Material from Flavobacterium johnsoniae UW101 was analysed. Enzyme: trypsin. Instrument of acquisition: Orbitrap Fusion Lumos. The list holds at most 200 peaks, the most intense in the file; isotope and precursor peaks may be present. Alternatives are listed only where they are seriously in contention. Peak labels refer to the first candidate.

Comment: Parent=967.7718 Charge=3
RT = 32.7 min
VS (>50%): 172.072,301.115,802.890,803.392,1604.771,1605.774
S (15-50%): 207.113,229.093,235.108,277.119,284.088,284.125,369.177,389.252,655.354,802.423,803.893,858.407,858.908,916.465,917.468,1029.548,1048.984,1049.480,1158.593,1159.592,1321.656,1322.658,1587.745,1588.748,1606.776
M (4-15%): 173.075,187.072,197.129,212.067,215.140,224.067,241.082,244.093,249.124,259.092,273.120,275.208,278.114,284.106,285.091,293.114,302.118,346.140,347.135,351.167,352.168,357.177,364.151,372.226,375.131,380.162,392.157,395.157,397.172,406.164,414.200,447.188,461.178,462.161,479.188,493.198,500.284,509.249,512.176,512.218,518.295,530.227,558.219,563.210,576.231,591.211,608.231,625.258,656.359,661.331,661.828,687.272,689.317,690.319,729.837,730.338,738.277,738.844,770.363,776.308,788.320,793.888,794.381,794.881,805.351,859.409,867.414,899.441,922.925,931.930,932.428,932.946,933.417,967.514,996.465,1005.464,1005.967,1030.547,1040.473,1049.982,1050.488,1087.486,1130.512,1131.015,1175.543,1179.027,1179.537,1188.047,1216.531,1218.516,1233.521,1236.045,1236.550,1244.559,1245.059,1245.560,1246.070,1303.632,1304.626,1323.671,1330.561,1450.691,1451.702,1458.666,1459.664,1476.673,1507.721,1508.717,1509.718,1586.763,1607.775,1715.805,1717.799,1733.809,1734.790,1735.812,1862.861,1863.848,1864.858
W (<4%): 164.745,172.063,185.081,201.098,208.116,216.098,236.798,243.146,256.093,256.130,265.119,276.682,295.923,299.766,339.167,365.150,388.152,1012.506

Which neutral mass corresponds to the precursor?
2900.294 Da, where the mass equals 3 times (m/z − 1.00728).

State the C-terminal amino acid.
K (lysine).

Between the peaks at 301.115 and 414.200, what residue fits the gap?
It works out to 113.085, which fits leucine or isoleucine (L/I) (residue mass 113.084).

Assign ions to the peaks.
y2 +KK at 275.21 | y3 +N at 389.25 | y4 +E at 518.30 | y5 +H at 655.35 | y6 +F at 802.42 | y7 +N at 916.47 | y8 +I at 1029.55 | y9 +E at 1158.59 | y10 +Y at 1321.66 | y10^2+ at 661.33 | y11 +E at 1450.69 | y12 +G at 1507.72 | y13 +P at 1604.77 | y13^2+ at 802.89 | y14 +E at 1733.81 | y14^2+ at 867.41 | y15 +E at 1862.86 | y15^2+ at 931.93 | y16^2+ +F at 1005.46 | y17^2+ +S at 1048.98 | y18^2+ +Y at 1130.51 | y20^2+ +NN at 1244.56 | b2 +GN at 172.07 | b3 +E at 301.12 | b4 +I at 414.20 | b7 +NNY at 805.35 | y3-17 at 372.23 | y4-18 at 500.28 | y7-17 at 899.44 | y13-18 at 1586.76 | y13-17 at 1587.75 | y13-18^2+ at 793.89 | y13-17^2+ at 794.38 | y14-18 at 1715.81 | y14-18^2+ at 858.41 | y15-18^2+ at 922.93 | y16-18^2+ at 996.47 | y17-17^2+ at 1040.47 | y19-17^2+ at 1179.03 | y20-17^2+ at 1236.05 | b3-17 at 284.09 | b4-17 at 397.17 | b6-17 at 625.26 | b7-17 at 788.32 | a3 at 273.12 | internal-GE at 187.07 | internal-NN-28 at 201.10 | internal-SF-28 at 207.11 | internal-NE-28 at 216.10 | internal-NN at 229.09 | internal-SF at 235.11 | internal-EE-18 at 241.08 | internal-NK at 243.15 | internal-NE at 244.09 | internal-FE-28 at 249.12 | internal-EE at 259.09 | internal-EY-28 at 265.12 | internal-FE at 277.12 | internal-NY at 278.11 | internal-EPG at 284.13 | internal-EY at 293.11 | internal-NEI-18 at 339.17 | internal-SFE-18 at 346.14 | internal-NEI at 357.18 | internal-SFE at 364.15 | internal-FEE-18 at 388.15 | internal-NNY at 392.16 | internal-FEE at 406.16 | internal-PGEY at 447.19 | internal-NNYS at 479.19 | internal-SFEE at 493.20 | internal-HENK at 509.25 | internal-NYSF at 512.22 | internal-PGEYE at 576.23 | internal-PGEYEI at 689.32 | b2 M+1 at 173.08 | internal-SF-28 M+1 at 208.12 | b3-17 M+1 at 285.09 | b3 M+1 at 302.12 | y5 M+1 at 656.36 | y10^2+ M+1 at 661.83 | internal-PGEYEI M+1 at 690.32 | y13-17^2+ M+1 at 794.88 | y13^2+ M+1 at 803.39 | y13^2+ M+2 at 803.89 | y14-18^2+ M+1 at 858.91 | y14-18^2+ M+2 at 859.41 | y7 M+1 at 917.47 | y15^2+ M+1 at 932.43 | y16^2+ M+1 at 1005.97 | y8 M+1 at 1030.55 | y17^2+ M+1 at 1049.48 | y17^2+ M+2 at 1049.98 | y17^2+ M+3 at 1050.49 | y18^2+ M+1 at 1131.02 | y9 M+1 at 1159.59 | y19-17^2+ M+1 at 1179.54 | y20-17^2+ M+1 at 1236.55 | y20^2+ M+1 at 1245.06 | y20^2+ M+2 at 1245.56 | y20^2+ M+3 at 1246.07 | y10 M+1 at 1322.66 | y10 M+2 at 1323.67 | y11 M+1 at 1451.70 | y12 M+1 at 1508.72 | y12 M+2 at 1509.72 | y13-17 M+1 at 1588.75 | y13 M+1 at 1605.77 | y13 M+2 at 1606.78 | y13 M+3 at 1607.78

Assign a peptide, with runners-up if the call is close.
GNEINNYSFEEPGEYEINFHENKK
Confidence: 99%
Lower-ranked matches: n/a

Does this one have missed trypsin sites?
Uncut after K23; total 1.